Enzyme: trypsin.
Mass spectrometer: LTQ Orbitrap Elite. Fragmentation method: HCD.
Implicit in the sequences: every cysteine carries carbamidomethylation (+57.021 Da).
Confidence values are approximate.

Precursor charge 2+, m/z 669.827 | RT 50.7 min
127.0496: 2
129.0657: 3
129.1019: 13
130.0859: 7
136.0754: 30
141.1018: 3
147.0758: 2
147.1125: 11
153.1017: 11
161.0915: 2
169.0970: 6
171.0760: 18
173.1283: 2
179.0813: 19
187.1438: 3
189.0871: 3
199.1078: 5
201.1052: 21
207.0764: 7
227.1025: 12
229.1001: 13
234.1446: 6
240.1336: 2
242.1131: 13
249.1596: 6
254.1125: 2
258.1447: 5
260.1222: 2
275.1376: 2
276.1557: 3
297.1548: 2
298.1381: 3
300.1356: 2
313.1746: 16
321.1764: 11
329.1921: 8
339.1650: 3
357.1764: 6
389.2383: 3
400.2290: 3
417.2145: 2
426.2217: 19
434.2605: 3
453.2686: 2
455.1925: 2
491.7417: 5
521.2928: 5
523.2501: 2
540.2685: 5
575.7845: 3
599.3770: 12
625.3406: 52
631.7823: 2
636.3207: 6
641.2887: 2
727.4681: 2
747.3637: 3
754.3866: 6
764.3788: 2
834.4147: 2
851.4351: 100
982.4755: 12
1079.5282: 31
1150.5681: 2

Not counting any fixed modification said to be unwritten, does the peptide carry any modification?
No modifications to list.

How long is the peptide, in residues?
Number of residues: 13.

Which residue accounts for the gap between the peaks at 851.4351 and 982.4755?
Peak-to-peak difference 131.0404; matches methionine (M), residue mass 131.0405.

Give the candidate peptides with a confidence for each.
TSAPMPEPQAPGR [0.99]

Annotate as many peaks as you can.
* 329.1921 = y3
* 400.2290 = y4
* 625.3406 = y6
* 313.1746 = y6^2
* 754.3866 = y7
* 851.4351 = y8
* 426.2217 = y8^2
* 982.4755 = y9
* 491.7417 = y9^2
* 1079.5282 = y10
* 540.2685 = y10^2
* 1150.5681 = y11
* 575.7845 = y11^2
* 189.0871 = b2
* 260.1222 = b3
* 357.1764 = b4
* 834.4147 = y8-17
* 417.2145 = y8-18^2
* 171.0760 = b2-18
* 242.1131 = b3-18
* 339.1650 = b4-18
* 161.0915 = a2
* 141.1018 = internal AP-28
* 169.0970 = internal AP
* 199.1078 = internal PE-28
* 201.1052 = internal PM-28
* 227.1025 = internal PE
* 229.1001 = internal PM
* 297.1548 = internal PQA
* 300.1356 = internal APM
* 455.1925 = internal PMPE
* 523.2501 = internal PEPQA

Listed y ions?
y3, y4, y6, y7, y8, y9, y10 and y11.

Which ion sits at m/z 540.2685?
That's y10^2 at m/z 540.2685, in other words the last 10 residues (PMPEPQAPGR), charge 2+.

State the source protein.
Immunoglobulin heavy constant mu (IGHM, P01871), residues 379 to 391 (not unique: other genes encoding it, 1).